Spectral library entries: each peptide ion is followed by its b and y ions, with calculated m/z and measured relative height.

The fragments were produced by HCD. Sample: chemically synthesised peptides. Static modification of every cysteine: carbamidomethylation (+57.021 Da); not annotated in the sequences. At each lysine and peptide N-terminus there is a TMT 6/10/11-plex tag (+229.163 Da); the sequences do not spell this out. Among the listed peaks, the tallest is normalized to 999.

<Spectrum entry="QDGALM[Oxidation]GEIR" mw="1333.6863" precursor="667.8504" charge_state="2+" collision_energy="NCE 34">
<mzs>175.119 288.203 358.229 417.246 431.726 473.256 474.267 530.277 601.314 714.398 734.387 861.434 862.445 918.455 977.472 1047.498 1160.582</mzs>
<intensities>839 500 350 20 40 999 260 100 569 430 30 90 230 40 80 200 80</intensities>
<ion>"y1" "y2" "b1" "y3" "y8 2+" "b2" "y4" "b3" "b4" "b5" "y6" "b6" "y8" "b7" "y9" "b8" "b9"</ion>
</Spectrum>

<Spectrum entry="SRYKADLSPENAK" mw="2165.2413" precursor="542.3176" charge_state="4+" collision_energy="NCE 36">
<mzs>224.160 376.276 393.901 394.229 431.596 437.745 447.313 460.606 473.303 492.957 497.316 532.834 535.972 561.356 565.322 573.986 590.348 597.665 617.356 646.890 690.398 787.451 803.454 860.475 874.483 987.567</mzs>
<intensities>20 649 999 699 50 20 350 310 20 120 10 10 539 529 10 280 320 40 10 80 390 90 100 40 20 50</intensities>
<ion>"y2 2+" "y1" "b6 3+" "y5 2+" "b7 3+" "y6 2+" "y2" "b8 3+" "b2" "b9 3+" "b4 2+" "b5 2+" "b10 3+" "y3" "y11 3+" "b11 3+" "b6 2+" "b12 3+" "y12 3+" "b7 2+" "y4" "y5" "b10 2+" "b11 2+" "y6" "y7"</ion>
</Spectrum>

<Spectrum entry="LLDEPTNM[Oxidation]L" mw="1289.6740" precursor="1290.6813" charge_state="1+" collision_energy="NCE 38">
<mzs>279.137 343.254 393.180 456.338 571.365 591.281 700.408 797.461 898.508 1012.551</mzs>
<intensities>20 400 10 210 999 20 380 40 40 70</intensities>
<ion>"y2" "b1" "y3" "b2" "b3" "y5" "b4" "b5" "b6" "b7"</ion>
</Spectrum>

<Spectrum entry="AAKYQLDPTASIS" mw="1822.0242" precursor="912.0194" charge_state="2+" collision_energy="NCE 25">
<mzs>301.207 372.244 567.358 575.304 624.871 673.398 690.330 723.922 729.502 759.440 802.956 859.498 892.566 1020.624 1133.708 1248.735</mzs>
<intensities>20 10 50 160 999 20 20 120 20 280 360 270 10 10 20 80</intensities>
<ion>"b1" "b2" "b6 2+" "y6" "b7 2+" "b8 2+" "y7" "b9 2+" "b3" "b10 2+" "b11 2+" "b12 2+" "b4" "b5" "b6" "b7"</ion>
</Spectrum>